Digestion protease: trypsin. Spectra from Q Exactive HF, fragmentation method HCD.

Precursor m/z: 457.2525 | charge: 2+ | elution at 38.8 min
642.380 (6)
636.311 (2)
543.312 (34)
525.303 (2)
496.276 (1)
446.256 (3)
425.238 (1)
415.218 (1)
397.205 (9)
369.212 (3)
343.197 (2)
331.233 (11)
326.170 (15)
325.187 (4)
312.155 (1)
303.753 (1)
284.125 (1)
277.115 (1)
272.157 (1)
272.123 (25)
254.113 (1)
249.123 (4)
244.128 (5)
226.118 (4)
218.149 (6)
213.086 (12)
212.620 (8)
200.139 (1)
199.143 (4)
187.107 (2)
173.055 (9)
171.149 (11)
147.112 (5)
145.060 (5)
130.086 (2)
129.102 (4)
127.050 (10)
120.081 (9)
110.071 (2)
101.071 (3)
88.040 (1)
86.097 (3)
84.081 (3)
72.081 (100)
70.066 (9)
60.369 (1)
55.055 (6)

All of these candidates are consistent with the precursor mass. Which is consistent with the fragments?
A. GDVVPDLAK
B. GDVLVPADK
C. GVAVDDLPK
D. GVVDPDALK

A (GDVVPDLAK).

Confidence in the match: 99%
Identified fragments: 70.07 = Imm-P, 72.08 = Imm-V, 84.08 = Imm-K-NH3, 86.10 = Imm-L/I, 88.04 = Imm-D, 129.10 = y1-H2O, 130.09 = y1-NH3, 145.06 = a2, 147.11 = y1, 171.15 = int(VV-CO), 173.06 = b2, 199.14 = int(VV), 200.14 = y2-H2O, 213.09 = int(PD), 218.15 = y2, 244.13 = a3, 254.11 = b3-H2O, 272.12 = b3, 272.16 = y5^2, 312.16 = int(VPD), 326.17 = int(PDL), 331.23 = y3, 397.21 = int(PDLA), 425.24 = int(VPDL), 446.26 = y4, 525.30 = y5-H2O, 543.31 = y5, 642.38 = y6